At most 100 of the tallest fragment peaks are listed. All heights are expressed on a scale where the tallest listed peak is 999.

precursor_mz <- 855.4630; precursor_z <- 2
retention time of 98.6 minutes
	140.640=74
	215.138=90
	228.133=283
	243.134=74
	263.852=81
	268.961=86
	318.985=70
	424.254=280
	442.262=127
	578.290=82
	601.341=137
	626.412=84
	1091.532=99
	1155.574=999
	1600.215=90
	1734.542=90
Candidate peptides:
  INITIPAGVDDGQQLR [probable]
Error: +0.4 ppm
Backbone bonds with an ion: 4 of 15
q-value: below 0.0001
Protein's organism: Bacillus atrophaeus
Order not fixed by the main ion series: I1-N2, I3-T4, P6-D11, G12-R16
Matched peaks: y11+ (1155.574), b2+ (228.133), b4-H2O+ (424.254), y5+ (601.341), b4+ (442.262), internal IT (215.138), y11++ (578.290)

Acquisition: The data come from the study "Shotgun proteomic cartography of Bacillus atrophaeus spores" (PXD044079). The biological material was derived from Bacillus atrophaeus ATCC 9372. The sample: strain: ATCC 9372; material: spores; extract: SDS-PAGE single band, trypsin digest. Protein cleavage by trypsin. For these measurements the instrument was Q Exactive HF.